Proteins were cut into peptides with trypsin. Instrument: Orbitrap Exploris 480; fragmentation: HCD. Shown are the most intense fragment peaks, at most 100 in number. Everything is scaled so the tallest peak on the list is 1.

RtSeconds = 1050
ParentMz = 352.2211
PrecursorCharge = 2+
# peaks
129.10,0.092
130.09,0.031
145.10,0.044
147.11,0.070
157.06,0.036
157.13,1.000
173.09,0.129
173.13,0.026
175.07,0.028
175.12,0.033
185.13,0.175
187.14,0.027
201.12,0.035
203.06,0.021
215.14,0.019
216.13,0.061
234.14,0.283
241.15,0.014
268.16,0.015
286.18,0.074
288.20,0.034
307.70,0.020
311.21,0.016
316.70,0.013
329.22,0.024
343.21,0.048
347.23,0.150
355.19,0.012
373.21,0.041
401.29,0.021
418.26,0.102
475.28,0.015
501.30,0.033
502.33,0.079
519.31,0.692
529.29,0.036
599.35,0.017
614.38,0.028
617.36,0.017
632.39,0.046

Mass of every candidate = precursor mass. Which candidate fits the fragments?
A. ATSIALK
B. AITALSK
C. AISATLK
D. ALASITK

B (AITALSK). The b and y ion matches total 5 for A, 9 for B, 5 for C and 5 for D.

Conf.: 99%
Peak annotations:
129.10 y1-18
130.09 y1-17
145.10 TA-28 internal
147.11 y1
157.13 a2
173.09 TA internal
185.13 b2
187.14 IT-28 internal
201.12 y4-17^2+
215.14 IT internal
216.13 y2-18
234.14 y2
268.16 b3-18
286.18 b3
307.70 y6-18^2+
316.70 y6^2+
329.22 y3-18
343.21 p-18^2+
347.23 y3
373.21 TALS internal
418.26 y4
501.30 y5-18
519.31 y5
614.38 y6-18
632.39 y6